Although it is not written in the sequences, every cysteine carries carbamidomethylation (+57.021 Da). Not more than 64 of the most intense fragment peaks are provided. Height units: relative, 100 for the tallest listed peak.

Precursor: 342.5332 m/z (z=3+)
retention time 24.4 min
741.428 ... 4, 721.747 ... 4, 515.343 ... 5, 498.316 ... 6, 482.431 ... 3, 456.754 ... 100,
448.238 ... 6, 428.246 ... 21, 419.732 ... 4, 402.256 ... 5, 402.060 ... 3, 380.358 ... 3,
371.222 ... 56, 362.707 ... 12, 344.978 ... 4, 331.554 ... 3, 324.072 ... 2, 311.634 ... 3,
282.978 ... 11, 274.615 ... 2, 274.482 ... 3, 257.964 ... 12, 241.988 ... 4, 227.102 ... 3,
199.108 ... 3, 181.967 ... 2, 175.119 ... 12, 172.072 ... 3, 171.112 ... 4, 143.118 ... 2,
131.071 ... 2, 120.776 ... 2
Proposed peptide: LGNPEIARR
How sure: very strong
Mods: none; Chemical formula: C43H76N16O13; Monoisotopic mass: 1024.5778 Da; Precursor mass error: -0.0 ppm; Bonds covered: 6 of 8; Protein match: Cyclin-dependent kinase 4 inhibitor C (CDKN2C, P42773); Protein positions: 47-55; Taxon: Homo sapiens
Matched peaks:
456.754 y8 2+
371.222 y6 2+
428.246 y7 2+
362.707 y6-NH3 2+
175.119 y1
448.238 y8-NH3 2+
498.316 y4-NH3
515.343 y4
402.256 y3
171.112 b2
419.732 y7-NH3 2+
741.428 y6
199.108 int PE-CO
227.102 int PE
172.072 int GN
143.118 a2

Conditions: Sample organism: Homo sapiens. The proteins were cleaved with trypsin. The fragmentation method was HCD.